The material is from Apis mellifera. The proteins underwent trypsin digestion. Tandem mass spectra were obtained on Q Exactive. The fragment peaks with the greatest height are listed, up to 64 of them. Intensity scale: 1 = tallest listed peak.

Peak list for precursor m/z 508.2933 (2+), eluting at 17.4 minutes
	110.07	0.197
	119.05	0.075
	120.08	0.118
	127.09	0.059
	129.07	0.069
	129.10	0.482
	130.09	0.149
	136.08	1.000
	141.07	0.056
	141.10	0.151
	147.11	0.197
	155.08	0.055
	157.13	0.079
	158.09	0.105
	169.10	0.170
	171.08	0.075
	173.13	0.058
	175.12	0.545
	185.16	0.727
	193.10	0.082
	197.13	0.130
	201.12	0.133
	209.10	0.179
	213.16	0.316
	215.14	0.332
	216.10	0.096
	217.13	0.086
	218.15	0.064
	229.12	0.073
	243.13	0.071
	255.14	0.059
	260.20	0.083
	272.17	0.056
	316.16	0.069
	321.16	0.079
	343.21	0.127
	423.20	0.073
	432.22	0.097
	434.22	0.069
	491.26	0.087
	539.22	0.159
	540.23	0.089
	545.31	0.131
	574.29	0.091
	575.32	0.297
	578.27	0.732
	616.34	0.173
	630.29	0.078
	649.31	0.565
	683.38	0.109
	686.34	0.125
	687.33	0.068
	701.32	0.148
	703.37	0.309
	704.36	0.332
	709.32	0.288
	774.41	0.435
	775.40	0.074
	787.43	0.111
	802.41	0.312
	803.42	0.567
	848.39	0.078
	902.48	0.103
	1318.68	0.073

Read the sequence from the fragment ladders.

The precursor's neutral mass is 1014.572 Da, given m/z 508.2933 and charge 2+.

The y series is read from the C-terminus and starts from water plus a proton (19.018):
y1 147.11: +128.09 = K
y2 260.20: +113.09 = L/I
y? 575.32: +315.12 = a gap, perhaps E + W
y? 704.36: +129.04 = E
y? 803.42: +99.06 = V
y? 902.48: +99.06 = V
Subtract the last y ion from the whole peptide (MH+): 113.10 = L/I

So far the sequence reads LVVE[315.12]LK, with masses in place of the unread parts. L = Leu or Ile.

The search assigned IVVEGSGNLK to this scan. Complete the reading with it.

315.12 Da is GSGN, whose residues add up to 315.118.
Total: 1014.571 Da calculated, 1014.572 Da from the precursor.

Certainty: 0.99
Peak identities:
mz,ion
185.16,a2
803.42,y8
129.10,y1-H2O
704.36,y7
213.16,b2
575.32,y6
147.11,y1
130.09,y1-NH3
686.34,y7-H2O
902.48,y9
260.20,y2
687.33,y7-NH3